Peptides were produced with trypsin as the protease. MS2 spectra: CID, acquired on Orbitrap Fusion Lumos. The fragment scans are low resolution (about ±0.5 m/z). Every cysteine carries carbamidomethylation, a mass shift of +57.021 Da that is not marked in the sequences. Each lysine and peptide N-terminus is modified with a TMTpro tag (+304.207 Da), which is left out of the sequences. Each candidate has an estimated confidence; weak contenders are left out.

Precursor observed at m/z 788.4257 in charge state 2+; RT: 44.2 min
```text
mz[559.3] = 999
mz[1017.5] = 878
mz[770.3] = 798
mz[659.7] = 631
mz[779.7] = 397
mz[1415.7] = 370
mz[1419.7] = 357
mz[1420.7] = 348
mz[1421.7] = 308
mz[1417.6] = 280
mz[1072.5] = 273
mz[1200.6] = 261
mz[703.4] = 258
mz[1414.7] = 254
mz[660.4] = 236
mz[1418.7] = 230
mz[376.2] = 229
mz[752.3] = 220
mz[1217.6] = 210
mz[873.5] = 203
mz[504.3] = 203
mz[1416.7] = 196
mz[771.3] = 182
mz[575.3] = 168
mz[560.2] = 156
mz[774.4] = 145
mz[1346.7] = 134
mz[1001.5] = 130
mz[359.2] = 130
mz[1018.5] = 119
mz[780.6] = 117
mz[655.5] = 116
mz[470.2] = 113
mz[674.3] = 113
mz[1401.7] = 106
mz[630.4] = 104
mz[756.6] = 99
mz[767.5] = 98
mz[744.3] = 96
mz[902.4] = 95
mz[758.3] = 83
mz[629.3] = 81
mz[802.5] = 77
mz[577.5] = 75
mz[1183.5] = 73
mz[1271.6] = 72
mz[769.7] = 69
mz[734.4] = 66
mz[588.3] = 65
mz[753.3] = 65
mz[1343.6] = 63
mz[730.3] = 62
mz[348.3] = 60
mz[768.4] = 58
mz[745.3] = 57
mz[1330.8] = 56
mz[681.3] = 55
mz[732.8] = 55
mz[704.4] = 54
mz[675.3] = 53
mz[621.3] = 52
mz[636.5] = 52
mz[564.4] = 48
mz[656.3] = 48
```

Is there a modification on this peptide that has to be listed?
None.

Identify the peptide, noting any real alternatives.
AQAQAQDAELAR [firm]

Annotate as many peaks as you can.
a1+ 348.3
y3+ 359.2
b1+ 376.2
y4-H2O+ 470.2
b2+ 504.3
y5+ 559.3
y5+ isotope 560.2
b3+ 575.3
y6+ 674.3
y6+ isotope 675.3
b4+ 703.4
b4+ isotope 704.4
b5-H2O+ 756.6
b5+ 774.4
parent-H2O++ 779.7
y7+ 802.5
y8+ 873.5
b6+ 902.4
y9+ 1001.5
b7+ 1017.5
b7+ isotope 1018.5
y10+ 1072.5
y11-NH3+ 1183.5
y11+ 1200.6
b9+ 1217.6
b10+ 1330.8
b11+ 1401.7

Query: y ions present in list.
y3, y5, y6, y7, y8, y9, y10 and y11.